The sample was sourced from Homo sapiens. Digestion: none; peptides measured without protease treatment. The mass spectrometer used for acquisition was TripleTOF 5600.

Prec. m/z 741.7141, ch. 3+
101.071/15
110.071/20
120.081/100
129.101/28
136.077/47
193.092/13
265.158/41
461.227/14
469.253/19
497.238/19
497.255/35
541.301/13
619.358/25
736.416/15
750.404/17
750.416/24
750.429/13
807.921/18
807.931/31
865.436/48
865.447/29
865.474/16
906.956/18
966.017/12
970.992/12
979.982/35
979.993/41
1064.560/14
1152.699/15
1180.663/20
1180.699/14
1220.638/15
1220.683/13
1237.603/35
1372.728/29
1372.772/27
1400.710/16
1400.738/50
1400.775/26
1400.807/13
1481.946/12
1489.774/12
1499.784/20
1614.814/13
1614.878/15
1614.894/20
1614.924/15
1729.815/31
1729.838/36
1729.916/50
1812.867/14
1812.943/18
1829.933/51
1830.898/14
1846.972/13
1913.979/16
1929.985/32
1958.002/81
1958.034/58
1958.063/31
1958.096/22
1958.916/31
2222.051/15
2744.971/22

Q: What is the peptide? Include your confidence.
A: PGRGEPRFIAVGYVDDTQFV
Chance of being right: 99%
Runners-up: none close

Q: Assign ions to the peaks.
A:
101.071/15 Q immonium
110.071/20 n/a
120.081/100 F immonium
129.101/28 n/a
136.077/47 Y immonium
193.092/13 n/a
265.158/41 y2
461.227/14 n/a
469.253/19 a5
497.238/19 n/a
497.255/35 b5
541.301/13 b10^2
619.358/25 b12^2
736.416/15 n/a
750.404/17 b7
750.416/24 n/a
750.429/13 n/a
807.921/18 b15^2
807.931/31 n/a
865.436/48 b16^2
865.447/29 n/a
865.474/16 n/a
906.956/18 b17-H2O^2
966.017/12 n/a
970.992/12 b18-H2O^2
979.982/35 n/a
979.993/41 b18^2
1064.560/14 b10-NH3
1152.699/15 n/a
1180.663/20 b11
1180.699/14 n/a
1220.638/15 b12-NH3
1220.683/13 n/a
1237.603/35 n/a
1372.728/29 n/a
1372.772/27 n/a
1400.710/16 n/a
1400.738/50 b13
1400.775/26 n/a
1400.807/13 n/a
1481.946/12 n/a
1489.774/12 n/a
1499.784/20 b14
1614.814/13 b15
1614.878/15 n/a
1614.894/20 n/a
1614.924/15 n/a
1729.815/31 n/a
1729.838/36 b16
1729.916/50 n/a
1812.867/14 b17-H2O
1812.943/18 n/a
1829.933/51 n/a
1830.898/14 b17
1846.972/13 n/a
1913.979/16 n/a
1929.985/32 n/a
1958.002/81 n/a
1958.034/58 n/a
1958.063/31 n/a
1958.096/22 n/a
1958.916/31 b18
2222.051/15 n/a
2744.971/22 n/a

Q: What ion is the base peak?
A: It is F immonium at m/z 120.081: the immonium ion of phenylalanine.

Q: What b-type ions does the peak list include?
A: b5, b7, b10, b11, b12, b13, b14, b15, b16, b17 and b18.